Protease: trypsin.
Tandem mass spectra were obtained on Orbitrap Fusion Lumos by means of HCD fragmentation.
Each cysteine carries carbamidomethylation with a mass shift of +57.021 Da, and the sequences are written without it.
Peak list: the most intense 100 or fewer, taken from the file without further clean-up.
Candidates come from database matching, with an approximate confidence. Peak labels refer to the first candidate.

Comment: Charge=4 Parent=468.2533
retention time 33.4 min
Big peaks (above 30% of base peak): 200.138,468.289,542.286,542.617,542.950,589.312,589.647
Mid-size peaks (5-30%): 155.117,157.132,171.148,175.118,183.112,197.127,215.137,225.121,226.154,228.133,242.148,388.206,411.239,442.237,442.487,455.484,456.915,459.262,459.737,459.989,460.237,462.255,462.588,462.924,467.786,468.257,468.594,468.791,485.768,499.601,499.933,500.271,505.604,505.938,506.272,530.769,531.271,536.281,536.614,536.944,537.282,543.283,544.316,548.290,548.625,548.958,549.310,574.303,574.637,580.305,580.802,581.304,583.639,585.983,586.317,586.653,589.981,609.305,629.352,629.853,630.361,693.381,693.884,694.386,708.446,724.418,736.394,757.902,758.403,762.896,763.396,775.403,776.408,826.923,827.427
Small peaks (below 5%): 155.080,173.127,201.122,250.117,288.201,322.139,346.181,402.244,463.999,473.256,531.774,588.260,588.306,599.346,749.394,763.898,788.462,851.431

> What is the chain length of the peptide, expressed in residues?
Residue count: 15.

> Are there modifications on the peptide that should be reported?
No, none to report.

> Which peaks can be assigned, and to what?
mz,ion
200.138,a2
548.290,b9++
505.604,y12+++
757.902,y12++
693.381,y11++
505.938,y12+++ iso1
775.403,y6
228.133,b2
462.588,y11+++
758.403,y12++ iso1
388.206,y6++
693.884,y11++ iso1
585.983,y14+++
586.317,y14+++ iso1
629.352,y10++
506.272,y12+++ iso2
175.118,y1
549.310,y4
462.924,y11+++ iso1
776.408,y6 iso1
694.386,y11++ iso2
629.853,y10++ iso1
586.653,y14+++ iso2
463.999,p-NH3++++
588.306,b10-NH3++
288.201,y2
749.394,y12-NH3++
402.244,y3

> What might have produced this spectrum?
NLQEQTRPKPEFNIR 99%